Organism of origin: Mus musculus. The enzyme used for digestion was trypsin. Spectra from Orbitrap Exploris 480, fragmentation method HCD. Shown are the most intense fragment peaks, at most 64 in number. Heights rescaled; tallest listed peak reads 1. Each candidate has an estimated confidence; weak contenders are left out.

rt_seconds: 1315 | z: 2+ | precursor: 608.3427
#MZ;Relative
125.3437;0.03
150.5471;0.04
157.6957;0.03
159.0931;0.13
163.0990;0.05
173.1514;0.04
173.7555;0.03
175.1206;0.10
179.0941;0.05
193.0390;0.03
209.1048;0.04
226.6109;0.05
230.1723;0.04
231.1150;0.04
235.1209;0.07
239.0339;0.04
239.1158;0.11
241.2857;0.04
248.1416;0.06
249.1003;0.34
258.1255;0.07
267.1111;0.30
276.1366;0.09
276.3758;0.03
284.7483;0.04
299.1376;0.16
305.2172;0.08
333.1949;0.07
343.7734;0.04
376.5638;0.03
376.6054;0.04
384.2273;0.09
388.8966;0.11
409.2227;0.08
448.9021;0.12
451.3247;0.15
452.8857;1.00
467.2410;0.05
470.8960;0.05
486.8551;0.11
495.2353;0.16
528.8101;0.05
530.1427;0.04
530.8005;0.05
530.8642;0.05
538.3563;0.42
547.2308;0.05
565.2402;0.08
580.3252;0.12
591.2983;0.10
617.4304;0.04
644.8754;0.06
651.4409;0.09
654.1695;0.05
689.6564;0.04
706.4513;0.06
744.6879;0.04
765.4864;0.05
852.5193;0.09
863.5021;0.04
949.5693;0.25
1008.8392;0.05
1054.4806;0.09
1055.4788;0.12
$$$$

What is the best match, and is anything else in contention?
(+42.01)-SHPSNISK(+304.21) [confident]

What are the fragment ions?
239.1158 -> a2+, 249.1003 -> b2-H2O+, 267.1111 -> b2+, 299.1376 -> int. PSN, 305.2172 -> cleaved tag, 451.3247 -> y1+, 538.3563 -> y2+, 547.2308 -> b5-H2O+, 565.2402 -> b5+, 651.4409 -> y3+, 765.4864 -> y4+, 852.5193 -> y5+, 949.5693 -> y6+

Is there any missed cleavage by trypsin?
No.

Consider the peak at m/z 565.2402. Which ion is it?
m/z 565.2402 corresponds to b5+, i.e. the first 5 residues (SHPSN), charge 1+.

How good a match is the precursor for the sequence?
m/z calculated: 608.3363. Resulting error: +10.6 ppm.

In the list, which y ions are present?
y1, y2, y3, y4, y5 and y6.